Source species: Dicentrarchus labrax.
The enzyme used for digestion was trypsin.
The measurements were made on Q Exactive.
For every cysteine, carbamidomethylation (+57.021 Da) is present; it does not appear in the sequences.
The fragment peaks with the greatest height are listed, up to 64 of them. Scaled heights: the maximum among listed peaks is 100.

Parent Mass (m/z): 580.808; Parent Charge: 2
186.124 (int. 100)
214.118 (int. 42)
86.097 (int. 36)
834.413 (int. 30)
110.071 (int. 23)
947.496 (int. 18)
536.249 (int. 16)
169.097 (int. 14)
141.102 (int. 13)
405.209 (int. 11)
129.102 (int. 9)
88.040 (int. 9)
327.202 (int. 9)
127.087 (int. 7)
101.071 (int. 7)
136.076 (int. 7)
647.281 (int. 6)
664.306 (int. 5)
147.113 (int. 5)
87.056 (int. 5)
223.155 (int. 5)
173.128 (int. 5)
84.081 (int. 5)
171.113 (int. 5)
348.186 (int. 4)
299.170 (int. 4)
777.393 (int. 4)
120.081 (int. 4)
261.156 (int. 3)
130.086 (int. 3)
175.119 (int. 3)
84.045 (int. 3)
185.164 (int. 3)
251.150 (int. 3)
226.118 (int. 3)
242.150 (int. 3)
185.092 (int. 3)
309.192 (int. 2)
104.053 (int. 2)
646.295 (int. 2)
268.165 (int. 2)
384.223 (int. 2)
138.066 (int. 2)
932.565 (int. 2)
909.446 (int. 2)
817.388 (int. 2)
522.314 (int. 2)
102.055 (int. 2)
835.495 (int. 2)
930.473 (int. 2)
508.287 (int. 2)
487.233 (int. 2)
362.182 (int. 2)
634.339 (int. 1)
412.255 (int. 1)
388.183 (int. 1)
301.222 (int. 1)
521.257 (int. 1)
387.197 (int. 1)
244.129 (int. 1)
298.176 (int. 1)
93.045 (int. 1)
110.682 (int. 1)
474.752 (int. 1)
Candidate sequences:
1. NVIGLQMGSNK	0.99
Elemental formula: C48H85N15O16S; Theoretical neutral mass: 1159.6019 Da; Intensity explained: 73%; Bond coverage: 9 of 10; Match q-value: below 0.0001; Protein: Transgelin (tagln, A0A8P4GMC9); Position in protein: 265-275
Annotated peaks:
m/z 84.05: imm. Q-NH3
m/z 84.08: imm. K-NH3
m/z 86.10: imm. L/I
m/z 87.06: a1
m/z 101.07: imm. Q
m/z 104.05: imm. M
m/z 129.10: y1-H2O
m/z 130.09: y1-NH3
m/z 147.11: y1
m/z 171.11: int. IG
m/z 186.12: a2
m/z 214.12: b2
m/z 242.15: int. LQ
m/z 244.13: y2-NH3
m/z 261.16: y2
m/z 299.17: int. GLQ
m/z 309.19: b3-H2O
m/z 327.20: b3
m/z 348.19: y3
m/z 384.22: b4
m/z 387.20: y4-H2O
m/z 388.18: y4-NH3
m/z 405.21: y4
m/z 412.26: int. IGLQ
m/z 536.25: y5
m/z 646.30: y6-H2O
m/z 647.28: y6-NH3
m/z 664.31: y6
m/z 777.39: y7
m/z 817.39: y8-NH3
m/z 834.41: y8
m/z 930.47: y9-NH3
m/z 947.50: y9